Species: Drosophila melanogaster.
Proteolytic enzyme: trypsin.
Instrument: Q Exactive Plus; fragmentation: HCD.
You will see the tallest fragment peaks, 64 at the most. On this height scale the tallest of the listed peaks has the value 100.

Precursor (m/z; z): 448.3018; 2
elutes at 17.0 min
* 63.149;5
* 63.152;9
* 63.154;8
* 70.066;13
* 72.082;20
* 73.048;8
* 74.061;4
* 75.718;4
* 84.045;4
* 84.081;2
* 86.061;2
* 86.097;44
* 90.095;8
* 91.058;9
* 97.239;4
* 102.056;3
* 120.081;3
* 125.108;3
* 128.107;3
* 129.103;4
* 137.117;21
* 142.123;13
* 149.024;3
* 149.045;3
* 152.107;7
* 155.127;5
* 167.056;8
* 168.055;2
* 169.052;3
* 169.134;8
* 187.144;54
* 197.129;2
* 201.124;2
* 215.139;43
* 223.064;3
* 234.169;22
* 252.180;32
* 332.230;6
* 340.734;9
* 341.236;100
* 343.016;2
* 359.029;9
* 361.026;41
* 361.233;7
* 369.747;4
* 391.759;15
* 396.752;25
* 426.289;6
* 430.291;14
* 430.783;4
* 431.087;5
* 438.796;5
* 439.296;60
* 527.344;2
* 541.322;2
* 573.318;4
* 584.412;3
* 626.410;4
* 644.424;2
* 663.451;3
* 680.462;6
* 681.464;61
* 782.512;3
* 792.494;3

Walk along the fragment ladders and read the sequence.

In neutral form, the 2+ precursor at m/z 448.3018 has a mass of 894.589 Da.

y ladder, starting at 19.018 for water plus a proton, read from the C-terminus:
y1 155.127: +136.109 = K(+8.01)
y2 252.180: +97.053 = P
y 584.412: +332.232 = residues left unassigned
y 681.464: +97.052 = P
y 782.512: +101.048 = T
From: last y ion; to: whole peptide (MH+); difference: 113.08 = L/I

b series, N-terminal residue first, counted from a proton (1.007):
b2 215.139: +214.132 = possibly L/I + T
b 644.424: +429.285 = residues left unassigned
From the end of the b ladder to the whole peptide (MH+, less water): 233.16 = residues left unassigned

Result: LTP(332.232 Da)PK(+8), incomplete where a mass is shown. L is written for L/I.

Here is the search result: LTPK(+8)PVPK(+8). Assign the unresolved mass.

- K(+8)PV: calculated 332.230, observed 332.232
The peptide's calculated mass is 894.587 Da.

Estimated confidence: 99%
Fragment assignments: 155.127 y1; 252.180 y2; 584.412 y5; 681.464 y6; 341.236 y6++; 782.512 y7; 391.759 y7++; 215.139 b2; 644.424 b6; 137.117 y1-H2O; 234.169 y2-H2O; 197.129 b2-H2O; 430.291 b4-H2O; 527.344 b5-H2O; 626.410 b6-H2O; 187.144 a2; 439.296 parent-H2O++; 70.066 immonium P; 72.082 immonium V; 74.061 immonium T; 86.097 immonium L/I